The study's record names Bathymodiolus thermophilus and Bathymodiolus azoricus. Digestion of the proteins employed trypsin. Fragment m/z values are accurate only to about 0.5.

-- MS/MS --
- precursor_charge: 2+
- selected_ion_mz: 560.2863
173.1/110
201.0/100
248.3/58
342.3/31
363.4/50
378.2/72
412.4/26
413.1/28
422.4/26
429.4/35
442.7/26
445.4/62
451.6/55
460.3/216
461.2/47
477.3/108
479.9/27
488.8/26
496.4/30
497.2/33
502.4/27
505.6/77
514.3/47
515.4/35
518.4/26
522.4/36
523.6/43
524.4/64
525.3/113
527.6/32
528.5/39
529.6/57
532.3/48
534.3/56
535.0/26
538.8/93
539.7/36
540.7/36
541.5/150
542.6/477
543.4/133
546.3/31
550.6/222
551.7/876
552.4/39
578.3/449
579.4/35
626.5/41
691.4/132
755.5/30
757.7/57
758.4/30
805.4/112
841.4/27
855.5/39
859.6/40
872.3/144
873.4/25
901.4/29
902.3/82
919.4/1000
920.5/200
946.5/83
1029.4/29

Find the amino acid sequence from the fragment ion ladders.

The precursor is at m/z 560.2863, its charge is 2+, and its neutral mass is 1118.558 Da.

y ladder (C-terminus first), start = water + proton (19.018):
y2 248.3: +229.3 = a gap that could be D + N, or K/Q + T
y3 363.4: +115.1 = D
y4 477.3: +113.9 = N
y5 578.3: +101.0 = T
y6 691.4: +113.1 = L/I
y7 805.4: +114.0 = N
y8 919.4: +114.0 = N
What remains between the final y ion and the whole peptide (MH+)? 200.2 = a gap that could be A + E, or C + P, or L/I + S, or T + V

From a start of one proton (1.007), the b ions read from the N-terminal end:
b2 201.0: +200.0 = a gap that could be A + E, or C + P, or L/I + S, or T + V
b4 429.4: +228.4 = a gap that could be D + L/I, or E + V, or M + P, or N + N
b5 542.6: +113.2 = L/I
b ion 872.3: +329.7 = a gap, left open
End of the b ladder to MH+ - H2O: 229.3 = a gap that could be D + N, or K/Q + T

What the steps support is [200.0 Da]NNLTND[229.3 Da]; they leave the rest open. L stands for leucine or isoleucine, which have the same mass.

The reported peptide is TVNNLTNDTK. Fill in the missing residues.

200.0 Da is TV, whose residues add up to 200.116.
229.3 Da is TK, whose residues add up to 229.143.
Its calculated mass is 1118.557 Da, and the precursor gives 1118.558.

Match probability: 99%
Labelled peaks:
173.1	a2+
201.0	b2+
248.3	y2+
363.4	y3+
429.4	b4+
460.3	y4-NH3+ or y8++
477.3	y4+
524.4	b5-H2O+
525.3	b5-NH3+
542.6	b5+
543.4	b5+ iso1
551.7	p-H2O++
578.3	y5+
579.4	y5+ iso1
626.5	b6-NH3+
691.4	y6+
805.4	y7+
855.5	b8-NH3+
872.3	b8+
873.4	b8+ iso1
901.4	y8-H2O+
902.3	y8-NH3+
919.4	y8+
920.5	y8+ iso1